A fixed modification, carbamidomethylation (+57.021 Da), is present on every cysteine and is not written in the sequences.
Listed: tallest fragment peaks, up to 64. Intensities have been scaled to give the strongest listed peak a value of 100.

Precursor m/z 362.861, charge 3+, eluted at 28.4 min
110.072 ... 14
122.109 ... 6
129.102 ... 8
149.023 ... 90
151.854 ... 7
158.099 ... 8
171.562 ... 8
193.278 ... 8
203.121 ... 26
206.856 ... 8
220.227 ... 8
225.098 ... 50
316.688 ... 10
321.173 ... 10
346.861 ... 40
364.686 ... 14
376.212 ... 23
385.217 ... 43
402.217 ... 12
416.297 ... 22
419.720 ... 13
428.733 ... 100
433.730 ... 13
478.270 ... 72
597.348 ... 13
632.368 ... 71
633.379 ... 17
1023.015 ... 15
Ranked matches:
  MVSHSELRK, 0.99
Modifications: none
Theoretical neutral mass: 1085.5652 Da
Bond coverage: 5 of 8
Protein: Phosphoserine phosphatase (PSPH, P78330)
Species: Homo sapiens
Ion assignments: immonium H (110.072); y1-H2O (129.102); a2 (203.121); internal SH (225.098); y5^2 (316.688); y6-H2O^2 (376.212); y6^2 (385.217); y3 (416.297); y7^2 (428.733); y8^2 (478.270); y5 (632.368)

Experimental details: The origin of the sample is Homo sapiens. Digestion of the proteins employed trypsin. Fragmentation technique: HCD.